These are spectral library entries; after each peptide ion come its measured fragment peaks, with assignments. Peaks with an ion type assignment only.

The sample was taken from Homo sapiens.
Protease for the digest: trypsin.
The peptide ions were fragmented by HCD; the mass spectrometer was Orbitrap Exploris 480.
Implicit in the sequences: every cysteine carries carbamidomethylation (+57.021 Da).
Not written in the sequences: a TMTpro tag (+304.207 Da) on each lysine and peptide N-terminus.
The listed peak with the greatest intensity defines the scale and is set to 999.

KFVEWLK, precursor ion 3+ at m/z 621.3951
m/z=120.081, intensity=282, assignment=Imm-F
m/z=159.092, intensity=71, assignment=Imm-W
m/z=305.214, intensity=375, assignment=cleaved tag
m/z=369.261, intensity=56, assignment=b1²⁺
m/z=442.796, intensity=82, assignment=b2²⁺
m/z=451.320, intensity=999, assignment=y1
m/z=492.330, intensity=61, assignment=b3²⁺
m/z=556.852, intensity=114, assignment=b4²⁺
m/z=564.404, intensity=142, assignment=y2
m/z=750.485, intensity=89, assignment=y3
m/z=879.524, intensity=59, assignment=y4
m/z=1112.692, intensity=49, assignment=b4
ID confidence: almost certain, 99%

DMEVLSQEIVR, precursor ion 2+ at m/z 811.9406
m/z=158.092, intensity=187, assignment=y1-NH3
m/z=175.119, intensity=999, assignment=y1
m/z=257.161, intensity=124, assignment=y2-NH3
m/z=305.214, intensity=837, assignment=cleaved tag
m/z=387.271, intensity=123, assignment=y3
m/z=420.241, intensity=294, assignment=b1
m/z=680.324, intensity=243, assignment=b3
m/z=731.406, intensity=152, assignment=y6
m/z=779.391, intensity=333, assignment=b4
m/z=844.488, intensity=122, assignment=y7
m/z=892.475, intensity=254, assignment=b5
m/z=943.560, intensity=139, assignment=y8
m/z=1203.640, intensity=524, assignment=y10
ID confidence: almost certain, 99%

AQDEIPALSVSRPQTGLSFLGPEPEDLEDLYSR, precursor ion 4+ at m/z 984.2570
m/z=120.081, intensity=571, assignment=Imm-F
m/z=141.102, intensity=103, assignment=int PA-CO
m/z=155.081, intensity=271, assignment=int GP
m/z=169.097, intensity=225, assignment=int PA
m/z=175.119, intensity=111, assignment=y1
m/z=199.107, intensity=357, assignment=int PE-CO
m/z=227.102, intensity=374, assignment=int PE
m/z=245.077, intensity=60, assignment=int DE
m/z=262.151, intensity=114, assignment=y2
m/z=282.181, intensity=77, assignment=int IPA
m/z=284.124, intensity=139, assignment=int GPE
m/z=342.129, intensity=188, assignment=int PED
m/z=369.213, intensity=60, assignment=int PALS
m/z=376.251, intensity=181, assignment=b1
m/z=425.214, intensity=123, assignment=y3
m/z=504.310, intensity=128, assignment=b2
m/z=538.298, intensity=377, assignment=y4
m/z=584.256, intensity=44, assignment=int PEDLE
m/z=618.790, intensity=321, assignment=y10²⁺
m/z=619.336, intensity=342, assignment=b3
m/z=653.325, intensity=200, assignment=y5
m/z=699.283, intensity=73, assignment=int PEDLED
m/z=720.384, intensity=97, assignment=a4
m/z=748.379, intensity=927, assignment=b4
m/z=782.367, intensity=186, assignment=y6
m/z=786.439, intensity=114, assignment=b12²⁺
m/z=833.468, intensity=133, assignment=a5
m/z=861.463, intensity=877, assignment=b5
m/z=895.451, intensity=336, assignment=y7
m/z=978.029, intensity=97, assignment=b16²⁺
m/z=1010.479, intensity=303, assignment=y8
m/z=1029.553, intensity=85, assignment=b7
m/z=1034.571, intensity=119, assignment=b17²⁺
m/z=1069.082, intensity=222, assignment=b18-H2O²⁺
m/z=1078.087, intensity=324, assignment=b18²⁺
m/z=1139.521, intensity=172, assignment=y9
m/z=1151.621, intensity=219, assignment=b19²⁺
m/z=1208.163, intensity=125, assignment=b20²⁺
m/z=1236.573, intensity=999, assignment=y10
m/z=1236.675, intensity=114, assignment=b21²⁺
m/z=1347.606, intensity=62, assignment=y11-H2O
m/z=1365.617, intensity=68, assignment=y11
m/z=1462.669, intensity=267, assignment=y12
m/z=1519.690, intensity=306, assignment=y13
ID confidence: almost certain, 99%

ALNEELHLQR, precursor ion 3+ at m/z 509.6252
m/z=110.071, intensity=999, assignment=Imm-H
m/z=112.087, intensity=66, assignment=Imm-R-NH3
m/z=158.092, intensity=57, assignment=y1-NH3
m/z=175.119, intensity=447, assignment=y1
m/z=223.155, intensity=140, assignment=int LH-CO
m/z=226.082, intensity=41, assignment=int NE-H2O
m/z=228.134, intensity=64, assignment=int LN
m/z=242.150, intensity=61, assignment=int LQ
m/z=244.093, intensity=55, assignment=int NE
m/z=251.150, intensity=264, assignment=int LH
m/z=277.164, intensity=326, assignment=y4²⁺
m/z=286.151, intensity=108, assignment=y2-NH3
m/z=303.178, intensity=243, assignment=y2
m/z=305.214, intensity=139, assignment=cleaved tag
m/z=333.706, intensity=44, assignment=y5²⁺
m/z=348.257, intensity=135, assignment=a1
m/z=362.182, intensity=51, assignment=int ELH-H2O
m/z=364.234, intensity=47, assignment=int LHL
m/z=376.251, intensity=844, assignment=b1
m/z=380.193, intensity=45, assignment=int ELH
m/z=399.235, intensity=63, assignment=y3-NH3
m/z=416.262, intensity=542, assignment=y3
m/z=461.341, intensity=59, assignment=a2
m/z=489.336, intensity=454, assignment=b2
m/z=536.294, intensity=112, assignment=y4-NH3
m/z=553.321, intensity=577, assignment=y4
m/z=575.383, intensity=49, assignment=a3
m/z=603.379, intensity=453, assignment=b3
m/z=666.405, intensity=329, assignment=y5
m/z=704.426, intensity=73, assignment=a4
m/z=732.421, intensity=294, assignment=b4
m/z=777.437, intensity=53, assignment=y6-H2O
m/z=795.447, intensity=164, assignment=y6
m/z=833.469, intensity=67, assignment=a5
m/z=844.437, intensity=40, assignment=b5-NH3
m/z=861.464, intensity=247, assignment=b5
m/z=906.479, intensity=55, assignment=y7-H2O
m/z=924.490, intensity=102, assignment=y7
m/z=974.548, intensity=64, assignment=b6
m/z=1021.507, intensity=53, assignment=y8-NH3
m/z=1038.533, intensity=102, assignment=y8
m/z=1151.617, intensity=78, assignment=y9
ID confidence: almost certain, 99%

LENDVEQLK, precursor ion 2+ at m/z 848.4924
m/z=305.214, intensity=809, assignment=cleaved tag
m/z=390.303, intensity=266, assignment=a1
m/z=418.299, intensity=512, assignment=b1
m/z=451.320, intensity=999, assignment=y1
m/z=547.339, intensity=226, assignment=b2
m/z=564.405, intensity=274, assignment=y2
m/z=661.384, intensity=210, assignment=b3
m/z=692.464, intensity=158, assignment=y3
m/z=776.409, intensity=662, assignment=b4
m/z=821.508, intensity=179, assignment=y4
m/z=875.481, intensity=218, assignment=b5
m/z=920.577, intensity=147, assignment=y5
m/z=1004.526, intensity=349, assignment=b6
m/z=1132.580, intensity=248, assignment=b7
ID confidence: almost certain, 99%